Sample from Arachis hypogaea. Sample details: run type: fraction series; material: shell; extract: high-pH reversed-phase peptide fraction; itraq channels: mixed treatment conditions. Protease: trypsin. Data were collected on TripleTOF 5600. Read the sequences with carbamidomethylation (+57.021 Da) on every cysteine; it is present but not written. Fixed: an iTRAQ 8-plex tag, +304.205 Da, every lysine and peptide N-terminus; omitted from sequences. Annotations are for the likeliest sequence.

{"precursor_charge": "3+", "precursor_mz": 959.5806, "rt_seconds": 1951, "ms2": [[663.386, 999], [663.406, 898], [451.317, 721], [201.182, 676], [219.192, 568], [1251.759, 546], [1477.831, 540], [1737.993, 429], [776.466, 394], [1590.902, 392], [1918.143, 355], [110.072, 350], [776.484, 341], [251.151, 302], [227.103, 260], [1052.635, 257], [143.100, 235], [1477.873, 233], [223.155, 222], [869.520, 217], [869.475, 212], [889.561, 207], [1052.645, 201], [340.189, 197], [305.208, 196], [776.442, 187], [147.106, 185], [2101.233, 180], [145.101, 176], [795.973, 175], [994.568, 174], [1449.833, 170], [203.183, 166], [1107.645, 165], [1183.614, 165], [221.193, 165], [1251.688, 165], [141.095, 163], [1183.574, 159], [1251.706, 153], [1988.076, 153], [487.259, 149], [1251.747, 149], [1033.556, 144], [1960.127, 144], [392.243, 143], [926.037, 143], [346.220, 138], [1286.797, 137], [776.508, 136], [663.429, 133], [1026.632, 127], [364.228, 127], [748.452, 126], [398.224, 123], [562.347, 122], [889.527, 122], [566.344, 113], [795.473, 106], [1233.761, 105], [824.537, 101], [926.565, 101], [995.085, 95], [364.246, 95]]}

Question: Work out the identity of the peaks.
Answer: 663.406: y3+, 451.317: y1+, 1477.831: b8+, 1737.993: b10+, 1590.902: b9+, 110.072: imm. H, 776.484: y4+, 251.151: internal IH, 227.103: internal PE, 223.155: internal IH-CO, 869.520: b10++, 889.561: y5+, 1052.645: b4+, 2101.233: b13+, 795.973: b9++, 994.568: b12++, 1107.645: b14++, 1251.747: b6+, 392.243: b1+, 926.037: b11++, 1286.797: y8+, 1026.632: y6+, 562.347: b5++, 566.344: y2+, 1233.761: b6-H2O+, 824.537: b2+, 364.246: a1+

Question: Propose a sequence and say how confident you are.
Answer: SKLDAQPELFIHIIPDK
Reliability: 0.99
Could also be: none close

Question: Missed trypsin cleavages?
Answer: 1 in total, after K2.

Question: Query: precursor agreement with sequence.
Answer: The m/z should be 959.5719 in theory, so the error is +9.0 ppm.